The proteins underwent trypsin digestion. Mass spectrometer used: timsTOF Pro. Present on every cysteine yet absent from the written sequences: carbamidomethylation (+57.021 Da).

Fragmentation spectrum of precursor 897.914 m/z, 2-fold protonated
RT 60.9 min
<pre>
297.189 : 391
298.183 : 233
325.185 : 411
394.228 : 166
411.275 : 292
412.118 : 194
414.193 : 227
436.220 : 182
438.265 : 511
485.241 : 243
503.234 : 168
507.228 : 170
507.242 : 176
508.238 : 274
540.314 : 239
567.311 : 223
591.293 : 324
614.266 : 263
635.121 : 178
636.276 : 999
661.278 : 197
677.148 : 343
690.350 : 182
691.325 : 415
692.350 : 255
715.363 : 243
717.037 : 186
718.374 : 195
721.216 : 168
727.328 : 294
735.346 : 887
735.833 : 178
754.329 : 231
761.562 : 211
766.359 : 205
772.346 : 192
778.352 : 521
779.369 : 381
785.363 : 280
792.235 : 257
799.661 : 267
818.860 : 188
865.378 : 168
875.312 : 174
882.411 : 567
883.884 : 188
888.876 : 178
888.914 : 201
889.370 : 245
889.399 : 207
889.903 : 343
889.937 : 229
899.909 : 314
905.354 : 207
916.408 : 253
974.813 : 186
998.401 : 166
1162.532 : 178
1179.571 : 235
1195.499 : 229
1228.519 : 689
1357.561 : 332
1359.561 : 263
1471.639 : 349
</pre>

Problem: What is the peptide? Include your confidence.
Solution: {"GPAVIECWFVEDTSGK": "99%"}

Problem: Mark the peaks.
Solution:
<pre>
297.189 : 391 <a4>
298.183 : 233 <unassigned>
325.185 : 411 <b4>
394.228 : 166 <unassigned>
411.275 : 292 <unassigned>
412.118 : 194 <unassigned>
414.193 : 227 <unassigned>
436.220 : 182 <unassigned>
438.265 : 511 <b5>
485.241 : 243 <unassigned>
503.234 : 168 <unassigned>
507.228 : 170 <unassigned>
507.242 : 176 <y5>
508.238 : 274 <unassigned>
540.314 : 239 <unassigned>
567.311 : 223 <b6>
591.293 : 324 <unassigned>
614.266 : 263 <unassigned>
635.121 : 178 <unassigned>
636.276 : 999 <y6>
661.278 : 197 <unassigned>
677.148 : 343 <unassigned>
690.350 : 182 <unassigned>
691.325 : 415 <unassigned>
692.350 : 255 <unassigned>
715.363 : 243 <unassigned>
717.037 : 186 <unassigned>
718.374 : 195 <unassigned>
721.216 : 168 <unassigned>
727.328 : 294 <y12-NH3^2>
735.346 : 887 <y7>
735.833 : 178 <y12^2>
754.329 : 231 <unassigned>
761.562 : 211 <unassigned>
766.359 : 205 <unassigned>
772.346 : 192 <unassigned>
778.352 : 521 <unassigned>
779.369 : 381 <unassigned>
785.363 : 280 <y13^2>
792.235 : 257 <unassigned>
799.661 : 267 <unassigned>
818.860 : 188 <unassigned>
865.378 : 168 <y8-NH3>
875.312 : 174 <unassigned>
882.411 : 567 <y8>
883.884 : 188 <unassigned>
888.876 : 178 <unassigned>
888.914 : 201 <prec-H2O^2>
889.370 : 245 <unassigned>
889.399 : 207 <prec-NH3^2>
889.903 : 343 <prec-NH3^2 iso1>
889.937 : 229 <unassigned>
899.909 : 314 <unassigned>
905.354 : 207 <unassigned>
916.408 : 253 <unassigned>
974.813 : 186 <unassigned>
998.401 : 166 <unassigned>
1162.532 : 178 <unassigned>
1179.571 : 235 <unassigned>
1195.499 : 229 <unassigned>
1228.519 : 689 <y10>
1357.561 : 332 <y11>
1359.561 : 263 <unassigned>
1471.639 : 349 <unassigned>
</pre>